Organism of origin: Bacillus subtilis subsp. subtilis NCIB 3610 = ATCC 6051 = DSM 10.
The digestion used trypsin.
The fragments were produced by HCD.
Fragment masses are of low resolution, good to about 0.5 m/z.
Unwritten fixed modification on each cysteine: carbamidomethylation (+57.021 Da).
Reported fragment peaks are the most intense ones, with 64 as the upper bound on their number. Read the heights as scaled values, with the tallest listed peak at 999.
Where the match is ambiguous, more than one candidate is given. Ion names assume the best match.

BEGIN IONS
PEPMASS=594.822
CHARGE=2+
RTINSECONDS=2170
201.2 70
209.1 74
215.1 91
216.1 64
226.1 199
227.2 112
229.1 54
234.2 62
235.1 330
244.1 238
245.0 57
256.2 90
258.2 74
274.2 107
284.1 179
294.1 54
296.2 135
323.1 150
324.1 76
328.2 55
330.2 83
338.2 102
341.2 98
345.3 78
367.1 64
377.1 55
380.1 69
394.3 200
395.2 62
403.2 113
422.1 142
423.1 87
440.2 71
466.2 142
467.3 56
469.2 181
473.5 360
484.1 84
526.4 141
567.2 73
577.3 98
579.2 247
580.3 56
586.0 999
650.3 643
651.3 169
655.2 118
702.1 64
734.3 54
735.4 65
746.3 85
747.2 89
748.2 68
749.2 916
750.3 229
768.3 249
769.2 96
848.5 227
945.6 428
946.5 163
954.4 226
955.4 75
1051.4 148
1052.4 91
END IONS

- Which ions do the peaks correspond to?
  b2-H2O (226.1); b2 (244.1); b3-H2O (323.1); y2 (338.2); b3 (341.2); b4-H2O (422.1); b4 (440.2); y3 (466.2); y3 isotope (467.3); y8++ (473.5); y4 (579.2); y4 isotope (580.3); parent-H2O++ (586.0); y5 (650.3); y5 isotope (651.3); y6 (749.2); y6 isotope (750.3); y7 (848.5); y8 (945.6); y8 isotope (946.5)

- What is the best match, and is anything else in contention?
  ENPVVALQYR
ID confidence: 0.99